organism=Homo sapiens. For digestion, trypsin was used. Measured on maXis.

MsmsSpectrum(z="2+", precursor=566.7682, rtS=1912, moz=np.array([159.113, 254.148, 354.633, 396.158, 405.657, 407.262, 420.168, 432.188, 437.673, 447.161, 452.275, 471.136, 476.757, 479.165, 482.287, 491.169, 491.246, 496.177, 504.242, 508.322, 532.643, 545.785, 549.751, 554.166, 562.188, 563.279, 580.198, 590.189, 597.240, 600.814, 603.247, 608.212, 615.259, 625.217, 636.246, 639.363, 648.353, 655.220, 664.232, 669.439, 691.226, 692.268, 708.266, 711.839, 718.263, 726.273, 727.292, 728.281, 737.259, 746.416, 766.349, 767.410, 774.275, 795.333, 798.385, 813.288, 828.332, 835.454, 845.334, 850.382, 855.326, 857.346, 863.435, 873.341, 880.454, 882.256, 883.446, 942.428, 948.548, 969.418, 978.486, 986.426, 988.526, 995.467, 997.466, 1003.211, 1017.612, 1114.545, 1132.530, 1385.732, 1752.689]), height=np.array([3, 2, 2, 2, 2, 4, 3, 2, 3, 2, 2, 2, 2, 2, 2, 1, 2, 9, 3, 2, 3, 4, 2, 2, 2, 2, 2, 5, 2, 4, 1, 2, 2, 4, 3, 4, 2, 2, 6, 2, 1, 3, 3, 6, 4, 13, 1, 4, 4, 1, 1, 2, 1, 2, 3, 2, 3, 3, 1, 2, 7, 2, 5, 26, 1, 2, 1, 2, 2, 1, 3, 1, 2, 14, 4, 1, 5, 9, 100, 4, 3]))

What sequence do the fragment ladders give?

Given a precursor m/z of 566.7682 and a charge of 2+, the neutral mass equals 1131.522 Da.

y series, C-terminal end first, starting from the mass of water plus a proton (19.018):
y? 407.262: +388.244 = a gap, left open
y? 508.322: +101.060 = T
y? 880.454: +372.132 = a gap, left open
y? 995.467: +115.013 = D
From the end of the y ladder to the whole peptide (MH+): 137.06 = H

b ladder as read from the N-terminus, with a proton (1.007) as the base:
b? 496.177: +495.170 = a gap, left open
b? 625.217: +129.040 = E
b? 726.273: +101.056 = T
b? 873.341: +147.068 = F
b? 986.426: +113.085 = L/I
The whole peptide (MH+ - H2O) lies 128.09 above the last b ion, matching K

From b 496.177, y 880.454 and the neutral mass: 243.09 = possibly D + Q, or E + N, or G + W

Combined: HD[243.09]ETFLK. These steps give only the mass of each gap. Leu and Ile weigh the same, so both are written L.

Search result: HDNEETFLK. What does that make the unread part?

NE weighs 243.086, for the gap of 243.09.
Calculated mass 1131.520 Da; observed 1131.522 Da.

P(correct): 99%
Matched peaks:
y3 407.262
y4 508.322
y7 880.454
y8 995.467
b4 496.177
b5 625.217
b6 726.273
b7 873.341
b8 986.426
b6-H2O 708.266
b6-H2O++ 354.633
b7-H2O 855.326
parent 1132.530